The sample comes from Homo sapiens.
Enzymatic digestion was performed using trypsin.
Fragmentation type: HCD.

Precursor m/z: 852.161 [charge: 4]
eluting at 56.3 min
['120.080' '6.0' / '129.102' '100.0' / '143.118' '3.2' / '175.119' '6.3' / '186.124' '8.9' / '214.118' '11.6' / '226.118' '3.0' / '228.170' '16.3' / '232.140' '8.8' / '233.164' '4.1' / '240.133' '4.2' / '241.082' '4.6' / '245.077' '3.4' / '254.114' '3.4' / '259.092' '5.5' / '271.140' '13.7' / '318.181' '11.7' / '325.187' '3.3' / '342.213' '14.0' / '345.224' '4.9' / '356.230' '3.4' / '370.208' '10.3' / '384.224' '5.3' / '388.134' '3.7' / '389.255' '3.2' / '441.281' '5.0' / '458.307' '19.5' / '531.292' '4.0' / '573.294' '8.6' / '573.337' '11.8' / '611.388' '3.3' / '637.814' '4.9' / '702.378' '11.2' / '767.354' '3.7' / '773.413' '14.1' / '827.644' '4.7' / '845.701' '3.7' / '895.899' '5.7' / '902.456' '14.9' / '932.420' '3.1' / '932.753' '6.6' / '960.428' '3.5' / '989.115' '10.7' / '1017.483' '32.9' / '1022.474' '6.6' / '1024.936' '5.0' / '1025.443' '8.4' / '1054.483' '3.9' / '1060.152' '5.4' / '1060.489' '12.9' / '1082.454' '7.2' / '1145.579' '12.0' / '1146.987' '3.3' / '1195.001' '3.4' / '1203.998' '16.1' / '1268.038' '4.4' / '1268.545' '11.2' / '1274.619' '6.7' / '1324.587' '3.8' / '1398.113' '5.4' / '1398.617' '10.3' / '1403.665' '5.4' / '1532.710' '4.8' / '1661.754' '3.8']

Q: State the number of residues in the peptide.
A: 29 amino acid residues.

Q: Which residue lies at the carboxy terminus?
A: Arginine, written R.

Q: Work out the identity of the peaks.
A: 120.080 = immonium F; 175.119 = y1; 186.124 = int NV-CO; 214.118 = int NV; 228.170 = b2; 232.140 = y2; 241.082 = int EE-H2O; 245.077 = int ED; 259.092 = int EE; 271.140 = int NVG; 318.181 = int GIF; 325.187 = b3-NH3; 342.213 = b3; 345.224 = y3; 356.230 = int LKN; 384.224 = int NVGI; 388.134 = int EEE; 389.255 = int FLK; 441.281 = b4; 458.307 = y4; 573.294 = y10++; 573.337 = y5; 611.388 = b6; 637.814 = y11++; 702.378 = y6; 773.413 = y7; 845.701 = y21+++; 895.899 = y15++; 902.456 = y8; 932.420 = y23+++; 932.753 = y23+++ 13C; 960.428 = y16++; 989.115 = y25+++; 1017.483 = y9; 1024.936 = y17++; 1025.443 = y17++ 13C; 1060.152 = y27+++; 1060.489 = y27+++ 13C; 1082.454 = y18++; 1145.579 = y10; 1146.987 = y19++; 1195.001 = y20-H2O++; 1203.998 = y20++; 1268.038 = y21++; 1268.545 = y21++ 13C; 1274.619 = y11; 1324.587 = y22++; 1398.113 = y23++; 1398.617 = y23++ 13C; 1403.665 = y12; 1532.710 = y13; 1661.754 = y14

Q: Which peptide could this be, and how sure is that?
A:
#1 VKNVGIFLKNEDEEEEEEEKDEAEDLLGR 99%

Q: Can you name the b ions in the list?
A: b2, b3, b4 and b6.